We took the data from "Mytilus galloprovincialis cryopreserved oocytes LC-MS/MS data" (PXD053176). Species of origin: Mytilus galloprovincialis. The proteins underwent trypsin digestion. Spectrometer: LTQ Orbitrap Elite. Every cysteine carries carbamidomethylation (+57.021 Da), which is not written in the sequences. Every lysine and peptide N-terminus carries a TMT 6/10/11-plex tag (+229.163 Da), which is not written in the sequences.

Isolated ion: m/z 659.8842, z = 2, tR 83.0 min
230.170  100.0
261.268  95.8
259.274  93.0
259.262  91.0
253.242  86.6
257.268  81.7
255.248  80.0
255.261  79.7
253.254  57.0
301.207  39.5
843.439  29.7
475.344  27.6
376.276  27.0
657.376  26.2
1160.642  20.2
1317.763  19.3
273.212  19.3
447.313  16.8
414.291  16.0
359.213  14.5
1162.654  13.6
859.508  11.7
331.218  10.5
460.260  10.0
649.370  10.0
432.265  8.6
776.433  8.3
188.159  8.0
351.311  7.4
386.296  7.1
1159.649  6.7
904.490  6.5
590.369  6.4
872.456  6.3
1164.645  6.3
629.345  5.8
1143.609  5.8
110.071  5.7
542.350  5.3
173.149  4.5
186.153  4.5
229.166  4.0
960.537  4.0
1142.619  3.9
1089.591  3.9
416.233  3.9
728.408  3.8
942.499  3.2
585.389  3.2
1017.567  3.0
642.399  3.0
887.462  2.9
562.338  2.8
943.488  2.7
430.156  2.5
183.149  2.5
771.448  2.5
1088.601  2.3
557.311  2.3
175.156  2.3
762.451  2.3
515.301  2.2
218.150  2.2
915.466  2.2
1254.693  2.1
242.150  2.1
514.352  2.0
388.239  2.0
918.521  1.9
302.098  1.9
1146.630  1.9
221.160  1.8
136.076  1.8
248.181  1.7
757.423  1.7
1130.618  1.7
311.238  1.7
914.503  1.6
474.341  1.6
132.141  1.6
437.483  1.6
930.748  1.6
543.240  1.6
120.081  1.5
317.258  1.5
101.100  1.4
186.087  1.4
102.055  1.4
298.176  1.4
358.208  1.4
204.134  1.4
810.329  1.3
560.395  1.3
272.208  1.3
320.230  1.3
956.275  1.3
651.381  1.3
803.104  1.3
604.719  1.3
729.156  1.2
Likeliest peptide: ETPLSDAK
How sure: fairly confident, 90%
Theoretical neutral mass: 1317.7546 Da
Error: -0.6 ppm
Explained intensity: 18%
Bond coverage: 7 of 7
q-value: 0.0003
Species: Mytilus galloprovincialis
Neutral mass: 1317.754 Da
Order not fixed by the main ion series: none
Annotation: 102.055 [E immonium], 230.170 [whole tag], 331.218 [a1], 359.213 [b1], 376.276 [y1], 432.265 [a2], 447.313 [y2], 460.260 [b2], 557.311 [b3], 562.338 [y3], 649.370 [y4], 757.423 [b5], 762.451 [y5], 859.508 [y6], 872.456 [b6], 943.488 [b7]
Looks chimeric with: AIQDADVK [z=2] - 414.291 [b2], 475.344 [y2], 542.350 [b3], 590.369 [y3], 657.376 [b4], 728.408 [b5], 776.433 [y5], 843.439 [b6], 904.490 [y6]